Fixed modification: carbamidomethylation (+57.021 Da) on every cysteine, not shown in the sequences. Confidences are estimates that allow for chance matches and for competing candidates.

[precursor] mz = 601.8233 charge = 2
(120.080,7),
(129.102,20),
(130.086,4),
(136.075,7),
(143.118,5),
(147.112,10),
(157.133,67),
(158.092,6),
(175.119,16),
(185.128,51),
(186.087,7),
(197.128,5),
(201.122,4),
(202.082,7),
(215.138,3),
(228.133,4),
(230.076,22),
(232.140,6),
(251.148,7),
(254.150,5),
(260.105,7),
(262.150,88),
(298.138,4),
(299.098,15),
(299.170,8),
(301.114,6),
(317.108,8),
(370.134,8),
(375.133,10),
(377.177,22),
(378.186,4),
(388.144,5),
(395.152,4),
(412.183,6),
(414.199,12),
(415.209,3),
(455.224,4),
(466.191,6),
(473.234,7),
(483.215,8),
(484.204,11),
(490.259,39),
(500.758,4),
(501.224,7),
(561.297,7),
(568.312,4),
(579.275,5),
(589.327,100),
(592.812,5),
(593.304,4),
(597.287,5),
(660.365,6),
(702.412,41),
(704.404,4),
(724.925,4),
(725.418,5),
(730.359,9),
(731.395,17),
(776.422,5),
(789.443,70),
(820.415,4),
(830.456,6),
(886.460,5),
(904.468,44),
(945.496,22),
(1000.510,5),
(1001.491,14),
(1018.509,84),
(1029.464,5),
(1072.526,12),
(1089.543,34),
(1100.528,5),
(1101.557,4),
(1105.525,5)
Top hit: LANDSIVLDSR
Match probability: 0.99
Modified residues: none
Formula: C50H87N15O19
Theoretical neutral mass: 1201.6303 Da
Share of listed intensity explained: 76%
Protein: SOSS complex subunit A homolog (ints-3, W6RQY9)
Location: 29-39
Organism: Caenorhabditis elegans
Order taken from the database: none
Assigned peaks: 157.13 a2, 158.09 y1-NH3, 175.12 y1, 185.13 b2, 186.09 AN internal, 201.12 SI internal, 202.08 ND-CO internal, 230.08 ND internal, 262.15 y2, 299.10 NDS-H2O internal, 299.17 b3, 301.11 AND internal, 317.11 NDS internal, 377.18 y3, 388.14 ANDS internal, 414.20 b4, 473.23 y4-NH3, 483.22 b5-H2O, 484.20 b5-NH3, 490.26 y4, 500.76 y9-H2O++, 501.22 b5, 589.33 y5, 592.81 precursor-H2O++, 593.30 precursor-NH3++, 597.29 b6-NH3, 702.41 y6, 789.44 y7, 886.46 y8-H2O, 904.47 y8, 1001.49 y9-NH3, 1018.51 y9, 1072.53 y10-NH3, 1089.54 y10

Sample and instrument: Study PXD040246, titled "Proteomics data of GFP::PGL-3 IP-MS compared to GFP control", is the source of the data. The sample is from Caenorhabditis elegans. The sample: material: embryos; treatment: heat stress (26 °C); extract: GFP-Trap immunoprecipitation. The peptides result from digestion with trypsin. MS2 spectra: HCD, acquired on Orbitrap Exploris 480.